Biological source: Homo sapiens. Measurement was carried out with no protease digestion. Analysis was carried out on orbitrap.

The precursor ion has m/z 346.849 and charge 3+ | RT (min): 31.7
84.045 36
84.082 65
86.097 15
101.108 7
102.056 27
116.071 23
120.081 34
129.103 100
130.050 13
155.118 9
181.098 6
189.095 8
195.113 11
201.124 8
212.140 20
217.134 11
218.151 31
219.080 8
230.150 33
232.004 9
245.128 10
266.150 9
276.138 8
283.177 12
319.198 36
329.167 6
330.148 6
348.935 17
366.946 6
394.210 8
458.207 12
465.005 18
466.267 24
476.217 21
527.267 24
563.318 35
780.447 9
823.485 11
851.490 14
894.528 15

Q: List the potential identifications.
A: KM[Oxidation]AEPFTKA [0.99]

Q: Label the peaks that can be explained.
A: y2 218.151, y3 319.198, y4 466.267, y5 563.318, b2 276.138, b4 476.217, y2-NH3 201.124, b2-CH4SO 212.140, b3-CH4SO 283.177, b3-H2O 329.167, b3-NH3 330.148, b4-H2O 458.207, a1 101.108, imm(E-H2O) 84.045, imm(K-NH3) 84.082, imm(E) 102.056, imm(F) 120.081

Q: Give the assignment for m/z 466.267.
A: The signal at m/z 466.267 corresponds to y4, namely the last 4 residues (FTKA), charge 1+.

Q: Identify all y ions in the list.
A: y2, y3, y4 and y5.

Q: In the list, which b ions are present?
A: b2 and b4.